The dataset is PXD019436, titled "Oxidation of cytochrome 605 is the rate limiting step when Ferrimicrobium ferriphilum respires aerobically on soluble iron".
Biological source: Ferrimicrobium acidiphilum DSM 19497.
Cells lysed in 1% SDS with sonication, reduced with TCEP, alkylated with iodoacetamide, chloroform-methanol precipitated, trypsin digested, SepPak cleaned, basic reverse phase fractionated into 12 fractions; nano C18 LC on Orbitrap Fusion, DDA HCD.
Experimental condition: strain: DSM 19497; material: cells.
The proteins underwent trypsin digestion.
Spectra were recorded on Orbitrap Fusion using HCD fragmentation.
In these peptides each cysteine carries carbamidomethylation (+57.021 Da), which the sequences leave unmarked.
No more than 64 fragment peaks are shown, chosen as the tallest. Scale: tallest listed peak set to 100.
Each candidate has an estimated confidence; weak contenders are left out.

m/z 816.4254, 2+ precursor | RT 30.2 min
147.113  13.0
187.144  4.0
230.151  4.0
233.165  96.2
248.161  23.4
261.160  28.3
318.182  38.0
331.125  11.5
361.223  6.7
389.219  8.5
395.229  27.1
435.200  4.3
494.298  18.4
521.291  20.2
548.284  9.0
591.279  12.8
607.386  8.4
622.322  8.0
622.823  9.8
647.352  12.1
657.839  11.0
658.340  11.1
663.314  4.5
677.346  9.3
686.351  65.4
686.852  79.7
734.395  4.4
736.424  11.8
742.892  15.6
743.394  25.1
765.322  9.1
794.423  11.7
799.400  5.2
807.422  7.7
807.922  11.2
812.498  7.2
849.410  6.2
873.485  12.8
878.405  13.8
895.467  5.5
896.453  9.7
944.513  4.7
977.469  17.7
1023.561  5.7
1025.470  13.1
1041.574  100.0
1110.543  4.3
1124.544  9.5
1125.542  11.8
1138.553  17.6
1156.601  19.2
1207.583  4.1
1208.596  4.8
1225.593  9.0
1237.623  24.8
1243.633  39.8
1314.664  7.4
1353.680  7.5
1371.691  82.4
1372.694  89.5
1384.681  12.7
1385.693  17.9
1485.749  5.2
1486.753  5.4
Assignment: FIGASDPAHEIVFTK
Confidence: 99%
Mods: none; Error: +0.5 ppm; Matched intensity: 88%; Bonds covered: 14 of 14; Protein's organism: Ferrimicrobium acidiphilum; Order taken from the database: none
Marked peaks:
- y9, 1041.57
- a2, 233.17
- y13+i, 1372.69
- y13, 1371.69
- y13^2+i, 686.85
- y13^2, 686.35
- y11, 1243.63
- b3, 318.18
- b2, 261.16
- y3, 395.23
- y14^2+i, 743.39
- b12, 1237.62
- y2, 248.16
- y9^2, 521.29
- y10, 1156.60
- y4, 494.30
- b13+i, 1385.69
- b11, 1138.55
- y14^2, 742.89
- b10, 1025.47
- y1, 147.11
- b6, 591.28
- y7, 873.49
- b13, 1384.68
- int PAHEIV, 647.35
- y6, 736.42
- int GASD, 331.13
- p-H2O^2+i, 807.92
- y12^2+i, 658.34
- y12^2, 657.84
- y11^2+i, 622.82
- y13-H2O^2, 677.35
- int PAHEI, 548.28
- b4, 389.22
- y5, 607.39
- y11^2, 622.32
- p-H2O^2, 807.42
- y13-H2O, 1353.68
- y12, 1314.66
- a4, 361.22
- y9-H2O, 1023.56
- b14+i, 1486.75
- b14, 1485.75
- y8, 944.51
- int PAHE, 435.20
- y2-H2O, 230.15